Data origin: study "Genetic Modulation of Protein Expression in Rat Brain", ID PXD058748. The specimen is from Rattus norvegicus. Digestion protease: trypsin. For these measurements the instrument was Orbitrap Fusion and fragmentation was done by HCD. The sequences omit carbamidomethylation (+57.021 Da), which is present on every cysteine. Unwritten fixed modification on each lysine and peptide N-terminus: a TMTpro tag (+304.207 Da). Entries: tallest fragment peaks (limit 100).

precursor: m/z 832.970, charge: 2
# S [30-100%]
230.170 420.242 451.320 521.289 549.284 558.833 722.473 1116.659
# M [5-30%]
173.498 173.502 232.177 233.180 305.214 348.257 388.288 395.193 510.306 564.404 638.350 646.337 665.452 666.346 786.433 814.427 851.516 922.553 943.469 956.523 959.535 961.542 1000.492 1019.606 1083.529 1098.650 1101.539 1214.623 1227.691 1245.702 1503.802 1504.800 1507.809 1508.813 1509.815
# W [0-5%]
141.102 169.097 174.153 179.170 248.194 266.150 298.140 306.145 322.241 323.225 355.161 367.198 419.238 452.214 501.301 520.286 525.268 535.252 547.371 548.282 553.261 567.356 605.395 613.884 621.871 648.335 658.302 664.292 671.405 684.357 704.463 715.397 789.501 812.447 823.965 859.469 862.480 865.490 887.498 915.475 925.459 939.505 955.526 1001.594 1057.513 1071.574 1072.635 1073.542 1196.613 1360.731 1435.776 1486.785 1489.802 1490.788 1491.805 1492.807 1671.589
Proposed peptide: DEPPAEGTLK (prob. 99%)
Modifications: only the fixed ones
Formula: C61[13C]14H123N13[15N]4O24
Calculated mass: 1663.9278 Da
Share of listed intensity explained: 69%
From protein: Serine/threonine-protein phosphatase 5 (Ppp5c, P53042)
Ions assigned: 141.10 is int. PA-CO, 169.10 is int. PA, 266.15 is int. PPA, 298.14 is int. PAE, 305.21 is whole tag, 355.16 is int. PAEG, 395.19 is int. EPPA, 420.24 is b1, 451.32 is y1, 452.21 is int. PPAEG, 501.30 is y7-H2O++, 510.31 is y7++, 521.29 is a2, 549.28 is b2, 553.26 is int. PPAEGT, 558.83 is y8++, 564.40 is y2, 646.34 is b3, 665.45 is y3, 704.46 is y4-H2O, 722.47 is y4, 786.43 is a5, 814.43 is b5, 823.97 is prec-H2O++, 851.52 is y5, 915.48 is a6, 922.55 is y6, 925.46 is b6-H2O, 943.47 is b6, 1000.49 is b7, 1001.59 is y7-H2O, 1019.61 is y7, 1073.54 is a8, 1083.53 is b8-H2O, 1098.65 is y8-H2O, 1101.54 is b8, 1116.66 is y8, 1196.61 is b9-H2O, 1214.62 is b9, 1227.69 is y9-H2O, 1245.70 is y9